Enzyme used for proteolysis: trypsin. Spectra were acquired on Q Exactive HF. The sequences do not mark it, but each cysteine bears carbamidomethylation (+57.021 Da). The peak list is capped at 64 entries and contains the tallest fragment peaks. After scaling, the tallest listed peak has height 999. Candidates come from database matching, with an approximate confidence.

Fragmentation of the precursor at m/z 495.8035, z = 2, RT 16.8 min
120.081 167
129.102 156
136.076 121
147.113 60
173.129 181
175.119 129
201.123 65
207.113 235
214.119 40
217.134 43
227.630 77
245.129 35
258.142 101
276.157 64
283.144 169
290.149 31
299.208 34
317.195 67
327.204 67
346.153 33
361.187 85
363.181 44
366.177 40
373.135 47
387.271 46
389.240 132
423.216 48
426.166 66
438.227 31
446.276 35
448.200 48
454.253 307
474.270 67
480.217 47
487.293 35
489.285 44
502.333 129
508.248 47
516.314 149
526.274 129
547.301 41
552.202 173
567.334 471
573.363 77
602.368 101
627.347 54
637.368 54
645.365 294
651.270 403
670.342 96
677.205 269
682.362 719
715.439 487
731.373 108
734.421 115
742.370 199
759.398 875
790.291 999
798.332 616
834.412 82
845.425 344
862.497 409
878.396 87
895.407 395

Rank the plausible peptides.
KFAAAILEK
Probability: 99%

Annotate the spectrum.
147.113	y1
276.157	y2
389.240	y3
502.333	y4
573.363	y5
862.497	y8
489.285	b5
602.368	b6
129.102	y1-H2O
258.142	y2-H2O
487.293	prec-NH3++
120.081	imm F